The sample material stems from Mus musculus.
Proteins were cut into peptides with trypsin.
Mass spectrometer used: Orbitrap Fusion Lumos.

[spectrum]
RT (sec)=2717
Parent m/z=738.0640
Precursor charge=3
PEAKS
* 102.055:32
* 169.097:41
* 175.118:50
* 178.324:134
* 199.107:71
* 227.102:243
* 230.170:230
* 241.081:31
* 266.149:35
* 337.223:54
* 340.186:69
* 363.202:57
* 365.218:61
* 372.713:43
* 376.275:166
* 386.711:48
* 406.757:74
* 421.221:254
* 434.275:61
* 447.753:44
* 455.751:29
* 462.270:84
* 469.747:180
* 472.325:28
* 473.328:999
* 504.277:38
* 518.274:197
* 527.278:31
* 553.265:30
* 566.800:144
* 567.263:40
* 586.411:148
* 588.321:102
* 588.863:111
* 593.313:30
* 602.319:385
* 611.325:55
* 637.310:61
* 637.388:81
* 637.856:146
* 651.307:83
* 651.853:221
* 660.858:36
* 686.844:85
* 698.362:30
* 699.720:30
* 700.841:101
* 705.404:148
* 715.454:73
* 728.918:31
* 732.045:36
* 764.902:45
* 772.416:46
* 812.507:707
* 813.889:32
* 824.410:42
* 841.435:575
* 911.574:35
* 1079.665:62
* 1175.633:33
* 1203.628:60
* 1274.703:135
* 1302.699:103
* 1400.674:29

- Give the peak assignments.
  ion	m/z
y1 +K(+229.16)	376.275
y2 +P	473.328
y3 +I	586.411
y4 +E	715.454
y5 +P	812.507
y5++	406.757
y6 +V	911.574
y8 +PA	1079.665
y9++ +P	588.863
y10++ +P	637.388
b4	772.416
b4++	386.711
b7++ +S(+79.97)PP	567.263
b9++ +PA	651.307
b10 +V	1400.674
b10++	700.841
b12++ +PE	813.889
b5-H3PO4	841.435
b5-H3PO4++	421.221
b6-H3PO4++	469.747
b7-H3PO4++	518.274
b8-H3PO4++	566.800
b9-H3PO4	1203.628
b9-H3PO4++	602.319
b10-H3PO4	1302.699
b10-H3PO4++	651.853
b12-H3PO4++	764.902
precursor-H3PO4+++	705.404
int PA	169.097
int PE-CO	199.107
int PE	227.102
int PPA	266.149
int PEI	340.186
int PPPA	363.202
int PPAV	365.218
int PPPAV	462.270
imm E	102.055
intact tag	230.170

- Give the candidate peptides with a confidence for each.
  1) (+229.16)-QREES(+79.97)PPPAVPEIPK(+229.16)	0.99

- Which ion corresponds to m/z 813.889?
  m/z 813.889 corresponds to b12++, i.e. the first 12 residues (QREESPPPAVPE), charge 2+.